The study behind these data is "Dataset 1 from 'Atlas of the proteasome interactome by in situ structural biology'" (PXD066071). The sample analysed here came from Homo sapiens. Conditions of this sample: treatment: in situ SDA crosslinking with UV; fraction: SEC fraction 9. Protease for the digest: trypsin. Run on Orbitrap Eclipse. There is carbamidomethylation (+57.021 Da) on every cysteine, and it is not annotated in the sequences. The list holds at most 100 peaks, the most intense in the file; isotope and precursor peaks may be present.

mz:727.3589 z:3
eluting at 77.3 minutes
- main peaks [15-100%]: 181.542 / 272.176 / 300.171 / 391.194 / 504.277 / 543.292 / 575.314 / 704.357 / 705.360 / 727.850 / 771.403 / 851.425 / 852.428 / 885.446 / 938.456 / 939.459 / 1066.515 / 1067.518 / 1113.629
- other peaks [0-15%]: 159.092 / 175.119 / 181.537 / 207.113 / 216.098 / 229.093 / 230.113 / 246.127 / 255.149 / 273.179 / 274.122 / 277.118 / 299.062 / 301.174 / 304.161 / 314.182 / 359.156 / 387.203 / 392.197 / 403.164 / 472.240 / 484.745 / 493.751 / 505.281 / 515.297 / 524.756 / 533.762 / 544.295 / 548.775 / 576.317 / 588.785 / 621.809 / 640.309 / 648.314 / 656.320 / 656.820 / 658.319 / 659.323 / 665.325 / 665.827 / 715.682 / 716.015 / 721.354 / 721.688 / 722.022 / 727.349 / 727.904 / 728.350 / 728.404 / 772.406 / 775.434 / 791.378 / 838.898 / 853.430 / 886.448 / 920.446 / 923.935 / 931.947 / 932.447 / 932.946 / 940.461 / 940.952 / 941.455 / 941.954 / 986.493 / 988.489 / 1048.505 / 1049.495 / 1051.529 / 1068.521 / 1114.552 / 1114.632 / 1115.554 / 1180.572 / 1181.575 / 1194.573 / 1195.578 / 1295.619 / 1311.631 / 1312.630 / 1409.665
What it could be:
1. WLSGVDINTQQSFEALSER - almost certain
Calculated mass: 2179.0546 Da
Mass error: +0.1 ppm
Matched intensity: 75%
Protein: 26S proteasome non-ATPase regulatory subunit 14 (PSMD14, O00487)
Protein positions: 121-139
Measured neutral mass: 2179.055 Da
Cleavage: one end was not made by the enzyme
Order not fixed by the main ion series: W1-L2, G4-V5
Ion assignments:
159.09,imm W
175.12,y1
216.10,internal NT
230.11,internal TQ
272.18,a2
273.18,a2 isotope
277.12,internal FE
300.17,b2
301.17,b2 isotope
304.16,y2
359.16,internal SGVD
387.20,b3
391.19,y3
392.20,y3 isotope
504.28,y4
505.28,y4 isotope
515.30,a5
524.76,y9-H2O++
533.76,y9++
543.29,b5
544.30,b5 isotope
575.31,y5
576.32,y5 isotope
588.79,y10-H2O++
640.31,b6-H2O
648.31,y11++
658.32,b6
659.32,b6 isotope
704.36,y6
705.36,y6 isotope
721.35,precursor-H2O+++
721.69,precursor-NH3+++
722.02,precursor-NH3+++ isotope
771.40,b7
772.41,b7 isotope
851.43,y7
852.43,y7 isotope
853.43,y7 2nd isotope
885.45,b8
886.45,b8 isotope
920.45,y8-H2O
931.95,y17-H2O++
932.45,y17-NH3++
932.95,y17-NH3++ isotope
938.46,y8
939.46,y8 isotope
940.46,y8 2nd isotope
986.49,b9
988.49,y18-H2O++
1048.51,y9-H2O
1049.50,y9-NH3
1066.52,y9
1067.52,y9 isotope
1068.52,y9 2nd isotope
1114.55,b10
1115.55,b10 isotope
1194.57,y10
1195.58,y10 isotope
1295.62,y11
1311.63,b12-H2O
1312.63,b12-H2O isotope
1409.67,y12